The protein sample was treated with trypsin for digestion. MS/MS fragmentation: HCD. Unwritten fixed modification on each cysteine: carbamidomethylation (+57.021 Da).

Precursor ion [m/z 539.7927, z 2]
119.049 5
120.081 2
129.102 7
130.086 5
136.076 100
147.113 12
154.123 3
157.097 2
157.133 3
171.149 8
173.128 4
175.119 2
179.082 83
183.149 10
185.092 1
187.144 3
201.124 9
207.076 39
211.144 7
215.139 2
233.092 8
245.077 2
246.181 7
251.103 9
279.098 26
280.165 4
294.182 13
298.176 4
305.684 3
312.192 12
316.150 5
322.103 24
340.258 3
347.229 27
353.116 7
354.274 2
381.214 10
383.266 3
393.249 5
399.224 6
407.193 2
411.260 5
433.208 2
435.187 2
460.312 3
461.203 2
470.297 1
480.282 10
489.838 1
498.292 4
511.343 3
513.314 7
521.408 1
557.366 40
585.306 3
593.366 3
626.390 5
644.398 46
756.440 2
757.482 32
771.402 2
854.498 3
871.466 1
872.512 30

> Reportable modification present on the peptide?
Yes. Mods: carbamylation on the N-terminus.

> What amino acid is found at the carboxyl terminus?
K = lysine.

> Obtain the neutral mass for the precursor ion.
The value is 1077.571 Da, the product of (m/z − 1.00728) and 2.

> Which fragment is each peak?
ion	m/z
Y immonium	136.076
a1	179.082
y6	644.398
y5	557.366
b1	207.076
y7	757.482
y8	872.512
y3	347.229
b2	322.103
int(PIT-H2O)	294.182
y1	147.113
int(PIT)	312.192
int(PI-CO)	183.149
int(LS)	201.124
y2	246.181
int(PI)	211.144
y1-H2O	129.102
int(SPIT)	399.224
y6-H2O	626.390
y1-NH3	130.086
int(LSPI)	411.260
int(DLS)	316.150
int(LS-CO)	173.128
int(LSP-H2O)	280.165
int(LSP)	298.176
y4	460.312
y8-H2O	854.498
int(IT-CO)	187.144
b3	435.187
int(IT)	215.139
a3	407.193
int(SP-CO)	157.097
int(SP)	185.092

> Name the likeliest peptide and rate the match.
[+43.0058]-YDLSPITVK
P(correct): 85%
Other possibilities: nothing close

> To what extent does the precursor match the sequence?
The calculated m/z is 539.7926, so the error is +0.2 ppm.

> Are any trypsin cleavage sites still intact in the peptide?
Zero.

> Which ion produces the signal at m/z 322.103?
That's b2 at m/z 322.103, in other words the first 2 residues (YD), charge 1+.